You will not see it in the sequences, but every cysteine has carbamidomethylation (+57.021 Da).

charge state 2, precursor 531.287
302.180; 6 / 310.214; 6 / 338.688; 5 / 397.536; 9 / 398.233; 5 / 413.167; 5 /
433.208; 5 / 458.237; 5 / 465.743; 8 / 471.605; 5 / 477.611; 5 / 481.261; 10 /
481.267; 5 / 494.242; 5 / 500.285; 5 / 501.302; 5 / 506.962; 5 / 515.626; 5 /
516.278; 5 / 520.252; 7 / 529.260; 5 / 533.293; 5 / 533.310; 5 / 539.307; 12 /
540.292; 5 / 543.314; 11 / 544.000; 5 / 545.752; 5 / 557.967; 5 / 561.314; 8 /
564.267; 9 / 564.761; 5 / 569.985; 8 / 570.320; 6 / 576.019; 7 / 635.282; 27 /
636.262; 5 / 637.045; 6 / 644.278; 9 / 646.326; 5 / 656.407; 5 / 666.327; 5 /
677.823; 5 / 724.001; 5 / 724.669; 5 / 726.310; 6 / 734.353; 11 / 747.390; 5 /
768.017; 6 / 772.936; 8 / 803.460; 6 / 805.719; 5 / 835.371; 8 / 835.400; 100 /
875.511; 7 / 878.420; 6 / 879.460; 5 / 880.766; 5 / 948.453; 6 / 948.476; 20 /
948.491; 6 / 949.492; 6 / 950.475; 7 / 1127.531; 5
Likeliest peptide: ILTVDDMVR (high)
Modifications: none
Calculated mass: 1060.5587 Da
Intensity explained: 35%
Bonds covered: 5 of 8
Neutral mass: 1060.559 Da
Fragment ions:
| m/z | ion |
|---|---|
| 310.214 | b3-H2O |
| 465.743 | y8-H2O 2+ |
| 520.252 | y4 |
| 635.282 | y5 |
| 734.353 | y6 |
| 835.400 | y7 |
| 948.476 | y8 |

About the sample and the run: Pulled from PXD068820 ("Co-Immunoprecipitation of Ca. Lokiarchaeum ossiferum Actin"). The biological source of the sample is Candidatus Lokiarchaeum ossiferum. The peptides come from proteins digested with trypsin. Source instrument: timsTOF HT.